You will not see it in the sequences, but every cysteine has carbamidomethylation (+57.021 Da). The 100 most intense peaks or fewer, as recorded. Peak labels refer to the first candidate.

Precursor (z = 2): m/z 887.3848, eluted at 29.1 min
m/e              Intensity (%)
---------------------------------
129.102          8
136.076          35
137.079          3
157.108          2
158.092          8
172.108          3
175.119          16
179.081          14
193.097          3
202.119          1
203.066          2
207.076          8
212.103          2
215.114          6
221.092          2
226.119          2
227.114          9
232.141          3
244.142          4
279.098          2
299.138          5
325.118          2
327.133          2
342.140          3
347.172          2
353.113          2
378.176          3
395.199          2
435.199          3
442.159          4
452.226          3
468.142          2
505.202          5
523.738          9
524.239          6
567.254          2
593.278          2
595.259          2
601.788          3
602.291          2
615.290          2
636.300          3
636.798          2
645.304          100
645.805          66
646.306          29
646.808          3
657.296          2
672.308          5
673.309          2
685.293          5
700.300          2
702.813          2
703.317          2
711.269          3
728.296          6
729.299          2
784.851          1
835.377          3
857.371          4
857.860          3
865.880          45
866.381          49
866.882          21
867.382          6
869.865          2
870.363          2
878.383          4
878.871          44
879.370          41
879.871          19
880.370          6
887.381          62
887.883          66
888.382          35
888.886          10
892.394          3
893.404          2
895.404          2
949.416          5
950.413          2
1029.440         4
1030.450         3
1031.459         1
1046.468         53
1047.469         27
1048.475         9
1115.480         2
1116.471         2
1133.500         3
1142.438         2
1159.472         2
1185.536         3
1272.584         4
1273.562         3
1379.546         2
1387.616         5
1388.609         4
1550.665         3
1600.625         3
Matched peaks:
  645.304 y12++
  645.805 y12++ M+1
  887.883 precursor++ M+1
  887.381 precursor++
  1046.468 y10+
  878.871 precursor-NH3++
  879.370 precursor-NH3++ M+1
  136.076 immonium Y
  888.382 precursor++ M+2
  646.306 y12++ M+2
  1047.469 y10+ M+1
  879.871 precursor-NH3++ M+2
  175.119 y1+
  179.081 a1+
  888.886 precursor++ M+3
  523.738 y10++
  1048.475 y10+ M+2
  207.076 b1+
  158.092 y1-NH3+
  215.114 y2-NH3+
  524.239 y10++ M+1
  728.296 b5+
  880.370 precursor-NH3++ M+3
  672.308 y6+
  949.416 y9+
  1387.616 y13-NH3+
  244.142 internal SR
  1029.440 y10-NH3+
  878.383 precursor-H2O++
  1272.584 y12-NH3+
  1388.609 y13-NH3+ M+1
  711.269 b5-NH3+
  892.394 y8+
  452.226 y4+
  636.300 y12-H2O++
  1550.665 y14-NH3+
  378.176 y3-NH3+
  435.199 y4-NH3+
  1030.450 y10-NH3+ M+1
  232.141 y2+
  193.097 internal GY-CO
  835.377 y7+
  342.140 a2+
  601.788 y11++
  137.079 immonium Y M+1
  1185.536 y11-NH3+
  646.808 y12++ M+3
  636.798 y12-H2O++ M+1
  703.317 y13++ M+1
  157.108 y1-H2O+
  279.098 internal YD
  615.290 y5+
  593.278 y11-NH3++
  950.413 y9+ M+1
  1379.546 b12+
  395.199 y3+
  221.092 internal GY
  729.299 b5+ M+1
  700.300 a5+
  212.103 internal PGG
  673.309 y6+ M+1
  602.291 y11++ M+1
  203.066 internal DS
  702.813 y13++
  1142.438 b10-NH3+
  893.404 y8+ M+1
  1159.472 b10+
  1031.459 y10-NH3+ M+2
Candidate: (carb)-YYDSRPGGYGYGYGR (99%)
Modified residues: carbamylation on the N-terminus | Molecular formula: C80H104N22O25 | Theoretical neutral mass: 1772.7543 Da | Protein: RNA-binding protein 3 (RBM3, P98179) | Location: 117-131 | Protein's organism: Homo sapiens | Neutral mass: 1772.755 Da | Order not shown by the fragments: none

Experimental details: The sample derives from Homo sapiens. Experimental condition: material: lung tissue; clinical group: lung squamous cell carcinoma tumor; method: label-free LC-MS/MS, Q Exactive, basic reversed-phase fractionation; fraction: bRPLC fraction 12. Enzyme: trypsin. The data were collected using HCD fragmentation.